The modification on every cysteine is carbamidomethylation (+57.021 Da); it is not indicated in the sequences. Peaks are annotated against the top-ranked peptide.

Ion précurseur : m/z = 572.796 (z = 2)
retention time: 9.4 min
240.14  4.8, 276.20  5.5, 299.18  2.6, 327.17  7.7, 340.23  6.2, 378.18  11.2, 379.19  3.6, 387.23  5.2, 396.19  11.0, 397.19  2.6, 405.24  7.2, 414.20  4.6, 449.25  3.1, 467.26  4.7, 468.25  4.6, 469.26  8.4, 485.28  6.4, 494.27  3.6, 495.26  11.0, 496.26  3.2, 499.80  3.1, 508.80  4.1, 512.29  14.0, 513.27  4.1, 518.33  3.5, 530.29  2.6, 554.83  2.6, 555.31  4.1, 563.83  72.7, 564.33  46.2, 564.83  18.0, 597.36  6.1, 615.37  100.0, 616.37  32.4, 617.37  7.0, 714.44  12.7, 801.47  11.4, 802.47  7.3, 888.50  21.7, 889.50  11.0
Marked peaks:
y2 +EK: 276.20
y3 +E: 405.24
y4 +L: 518.33
y5 +P: 615.37
y6 +V: 714.44
y7 +S: 801.47
y8 +S: 888.50
y9(2+) +Q: 508.80
b5: 530.29
y3-18: 387.23
y5-18: 597.36
b2-17: 240.14
b3-17: 327.17
b4-17: 414.20
b5-18: 512.29
precursor-18(2+): 563.83
y5 isotope: 616.37
y7 isotope: 802.47
y8 isotope: 889.50
Putative IDs: {"QQSSVPLEEK": "99%"}
Modifications: none
Elemental formula: C48H81N13O19
Theoretical neutral mass: 1143.5772 Da
Explained intensity: 67%
Cleavages seen: 8 of 9
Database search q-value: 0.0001
Organism: Saccharomyces cerevisiae
Order taken from the database: E9-K10

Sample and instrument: The biological material was derived from Saccharomyces cerevisiae. Digested with trypsin. Expect fragment mass errors of up to 0.5 m/z.